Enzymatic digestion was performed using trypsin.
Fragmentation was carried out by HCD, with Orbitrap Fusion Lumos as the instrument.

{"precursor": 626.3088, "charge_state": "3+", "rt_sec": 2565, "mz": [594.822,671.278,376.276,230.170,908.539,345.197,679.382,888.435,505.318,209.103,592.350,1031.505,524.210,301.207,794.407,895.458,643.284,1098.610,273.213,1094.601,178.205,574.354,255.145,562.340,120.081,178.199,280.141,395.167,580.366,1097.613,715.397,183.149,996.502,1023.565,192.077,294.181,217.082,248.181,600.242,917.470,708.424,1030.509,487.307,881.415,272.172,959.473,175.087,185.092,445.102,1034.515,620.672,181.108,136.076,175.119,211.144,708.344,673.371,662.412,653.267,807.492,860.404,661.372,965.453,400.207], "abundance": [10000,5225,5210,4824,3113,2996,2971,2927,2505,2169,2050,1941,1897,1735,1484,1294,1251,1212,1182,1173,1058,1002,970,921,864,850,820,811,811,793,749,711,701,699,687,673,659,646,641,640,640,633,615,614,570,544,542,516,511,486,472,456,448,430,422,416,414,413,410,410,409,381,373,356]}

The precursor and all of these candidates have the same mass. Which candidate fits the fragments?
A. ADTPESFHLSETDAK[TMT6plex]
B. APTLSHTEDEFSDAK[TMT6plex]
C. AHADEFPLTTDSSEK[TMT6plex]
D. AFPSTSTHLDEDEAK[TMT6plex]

It's C: AHADEFPLTTDSSEK[TMT6plex].

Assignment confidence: 0.99
Explained peaks: 376.28 -> y1, 505.32 -> y2, 592.35 -> y3, 679.38 -> y4, 794.41 -> y5, 895.46 -> y6, 996.50 -> y7, 209.10 -> b2, 280.14 -> b3, 395.17 -> b4, 524.21 -> b5, 671.28 -> b6, 881.42 -> b8, 643.28 -> b12^2+, 487.31 -> y2-18, 661.37 -> y4-18, 594.82 -> y9-18^2+, 653.27 -> b6-18, 181.11 -> a2, 183.15 -> PL-28 internal, 211.14 -> PL internal, 217.08 -> TD internal, 120.08 -> immonium F, 230.17 -> intact tag